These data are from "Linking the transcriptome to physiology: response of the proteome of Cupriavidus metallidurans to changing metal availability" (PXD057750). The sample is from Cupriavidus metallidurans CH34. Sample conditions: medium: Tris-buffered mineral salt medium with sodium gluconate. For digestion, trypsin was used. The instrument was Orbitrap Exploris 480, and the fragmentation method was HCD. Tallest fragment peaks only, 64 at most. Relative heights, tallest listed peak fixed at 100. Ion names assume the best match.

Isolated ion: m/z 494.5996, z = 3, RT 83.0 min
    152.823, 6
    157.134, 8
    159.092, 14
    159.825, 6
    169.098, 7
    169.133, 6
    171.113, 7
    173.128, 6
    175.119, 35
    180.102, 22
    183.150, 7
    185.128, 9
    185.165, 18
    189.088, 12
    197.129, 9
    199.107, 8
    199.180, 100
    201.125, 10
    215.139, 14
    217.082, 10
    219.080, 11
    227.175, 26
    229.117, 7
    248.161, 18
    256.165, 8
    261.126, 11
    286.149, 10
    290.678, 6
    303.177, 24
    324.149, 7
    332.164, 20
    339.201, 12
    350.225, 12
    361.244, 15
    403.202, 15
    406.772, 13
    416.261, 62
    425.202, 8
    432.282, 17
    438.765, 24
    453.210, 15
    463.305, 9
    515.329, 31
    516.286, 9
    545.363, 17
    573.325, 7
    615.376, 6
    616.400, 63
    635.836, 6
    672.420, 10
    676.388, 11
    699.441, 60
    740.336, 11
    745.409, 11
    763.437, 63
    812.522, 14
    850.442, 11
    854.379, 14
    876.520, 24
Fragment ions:
175.119 → y1
303.177 → y2
416.261 → y3
515.329 → y4
217.082 → b2
453.210 → b4
740.336 → b6
854.379 → b7
286.149 → y2-NH3
189.088 → a2
159.092 → W immonium
Candidate peptides:
1. TDVHWTNLVLQR, probability 99%
Elemental formula: C66H104N20O19
Mass error: -1.1 ppm
Intensity explained: 23%
Protein: Uncharacterized protein (Rmet_1780, Q1LMG7)
Position in protein: 187-198
Protein's organism: Cupriavidus metallidurans
Precursor neutral mass: 1480.777 Da
Residues the ladder does not order: T1-D2, V3-H4, W5-T6
Another precursor seems to contribute: ILM(+15.99)ALALTK (2+, m/z 495.31): b2 227.175, y2 248.161, y3 361.244, y4 432.282, y5 545.363, y6 616.400, y7 763.437, y8 876.520